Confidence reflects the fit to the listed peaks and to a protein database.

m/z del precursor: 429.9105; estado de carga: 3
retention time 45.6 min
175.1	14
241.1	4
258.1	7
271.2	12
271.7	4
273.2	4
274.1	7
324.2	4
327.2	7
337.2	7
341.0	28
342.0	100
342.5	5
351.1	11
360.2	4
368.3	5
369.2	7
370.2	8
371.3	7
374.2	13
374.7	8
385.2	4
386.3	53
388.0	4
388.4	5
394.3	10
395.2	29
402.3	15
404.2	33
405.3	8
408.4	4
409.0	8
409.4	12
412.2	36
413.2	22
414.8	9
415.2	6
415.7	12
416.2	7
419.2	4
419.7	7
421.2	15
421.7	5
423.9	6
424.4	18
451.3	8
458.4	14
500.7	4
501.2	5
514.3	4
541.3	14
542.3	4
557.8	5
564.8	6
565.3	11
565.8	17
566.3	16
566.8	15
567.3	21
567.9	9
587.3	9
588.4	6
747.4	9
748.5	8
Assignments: y1 = 175.1, y4 = 458.4, y5 = 587.3, y6 = 747.4, y6²⁺ = 374.2, b1 = 404.2, b2 = 541.3, b3²⁺ = 351.1, b4²⁺ = 415.7, b5²⁺ = 451.3, b6²⁺ = 500.7, y3-NH3 = 370.2, b2²⁺ or y2-NH3 = 271.2, b1 13C = 405.3, b2 13C = 542.3
Rank 1: [TMTpro]-VHC[Carbamidomethyl]EAVLR (confidence 99%)
Elemental formula: C49[13C]7H95N15[15N]2O15S; Calculated monoisotopic mass: 1286.7090 Da; Precursor mass error: +0.5 ppm; Cleavages seen: 7 of 7

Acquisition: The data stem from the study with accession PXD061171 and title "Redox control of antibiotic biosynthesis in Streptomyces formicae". The sample was obtained from Streptomyces formicae. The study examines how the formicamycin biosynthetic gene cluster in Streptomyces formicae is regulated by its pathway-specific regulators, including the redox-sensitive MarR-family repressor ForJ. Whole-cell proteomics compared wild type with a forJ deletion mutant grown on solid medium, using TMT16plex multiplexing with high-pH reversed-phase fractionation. Conditions of this sample: material: whole-cell biomass; medium: SFM agar; time: 5 days growth. The digestion used trypsin. The instrument was Orbitrap Eclipse, and the fragmentation method was CID. Low-resolution MS/MS; allow 0.5 m/z on fragment masses.